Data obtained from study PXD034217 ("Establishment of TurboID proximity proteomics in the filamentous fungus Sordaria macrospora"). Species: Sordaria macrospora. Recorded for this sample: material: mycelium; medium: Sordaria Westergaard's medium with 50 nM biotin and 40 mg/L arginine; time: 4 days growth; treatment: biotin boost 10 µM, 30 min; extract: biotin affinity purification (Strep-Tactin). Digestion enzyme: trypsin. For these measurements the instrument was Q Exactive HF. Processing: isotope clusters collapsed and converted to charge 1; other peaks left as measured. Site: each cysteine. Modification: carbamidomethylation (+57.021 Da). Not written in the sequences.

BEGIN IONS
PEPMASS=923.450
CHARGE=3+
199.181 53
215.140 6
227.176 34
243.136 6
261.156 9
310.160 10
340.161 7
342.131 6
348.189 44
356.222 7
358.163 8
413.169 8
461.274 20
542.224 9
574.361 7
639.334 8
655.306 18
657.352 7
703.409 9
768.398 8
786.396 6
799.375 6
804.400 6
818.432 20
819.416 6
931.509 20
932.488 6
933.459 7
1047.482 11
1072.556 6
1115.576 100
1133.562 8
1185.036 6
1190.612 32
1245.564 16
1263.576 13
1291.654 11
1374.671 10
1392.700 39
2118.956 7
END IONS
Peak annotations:
ion	m/z
y2 +NK	261.156
y3 +S	348.189
y4 +I	461.274
y5 +L	574.361
y6 +E	703.409
y7 +D	818.432
y8 +L	931.509
y10 +GW[+15.9949]	1190.612
y11 +T	1291.654
y12 +T	1392.700
b2 +LL	227.176
b3 +E	356.222
b6 +TEA	657.352
b7 +F	804.400
b8 +E	933.459
b11 +DNT	1263.576
y9-H2O	1115.576
y12-H2O	1374.671
b6-H2O	639.334
b7-H2O	786.396
b11-H2O	1245.564
a2	199.181
int TI	215.140
int LE	243.136
int LDE	358.163
Best hit: LLETEAFEDNTITTGW[+15.9949]LDELISNK
Chance of being right: 75%
Not ruled out: something else (25%)
Neutral mass: 2767.328 Da